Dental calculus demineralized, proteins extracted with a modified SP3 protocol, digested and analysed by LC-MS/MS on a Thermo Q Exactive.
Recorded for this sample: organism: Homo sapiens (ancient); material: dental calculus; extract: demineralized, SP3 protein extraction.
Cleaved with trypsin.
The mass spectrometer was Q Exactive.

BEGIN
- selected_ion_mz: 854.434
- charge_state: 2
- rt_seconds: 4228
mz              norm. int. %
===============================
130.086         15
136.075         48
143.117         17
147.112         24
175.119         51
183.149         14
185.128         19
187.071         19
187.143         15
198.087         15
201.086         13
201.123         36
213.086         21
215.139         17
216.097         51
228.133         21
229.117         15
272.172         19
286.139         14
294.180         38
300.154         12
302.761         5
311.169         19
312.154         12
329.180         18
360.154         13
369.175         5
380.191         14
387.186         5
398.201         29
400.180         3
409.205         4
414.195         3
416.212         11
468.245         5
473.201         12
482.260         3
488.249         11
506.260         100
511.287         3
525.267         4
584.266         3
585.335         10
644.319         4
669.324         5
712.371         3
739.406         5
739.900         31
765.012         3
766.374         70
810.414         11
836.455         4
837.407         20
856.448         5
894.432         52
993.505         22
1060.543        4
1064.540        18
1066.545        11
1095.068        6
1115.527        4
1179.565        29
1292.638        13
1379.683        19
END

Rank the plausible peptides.
1. NTLSIDAVGAPYPDFK - secure, 99%

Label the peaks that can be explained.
[(147.112, "y1"), (294.180, "y2"), (409.205, "y3"), (506.260, "y4"), (669.324, "y5"), (766.374, "y6"), (837.407, "y7"), (894.432, "y8"), (993.505, "y9"), (1064.540, "y10"), (1179.565, "y11"), (1292.638, "y12"), (1379.683, "y13"), (216.097, "b2"), (329.180, "b3"), (416.212, "b4"), (644.319, "b6"), (130.086, "y1-17"), (488.249, "y4-18"), (198.087, "b2-18"), (311.169, "b3-18"), (312.154, "b3-17"), (398.201, "b4-18"), (511.287, "b5-18"), (187.071, "DA internal"), (187.143, "TL-28 internal"), (201.123, "LS internal"), (213.086, "PD internal"), (215.139, "TL internal"), (228.133, "AVG internal"), (229.117, "ID internal"), (286.139, "DAV internal"), (300.154, "IDA internal"), (360.154, "PDF internal"), (387.186, "SIDA internal"), (473.201, "PYPD internal"), (136.075, "imm Y")]

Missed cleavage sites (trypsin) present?
Count: 0.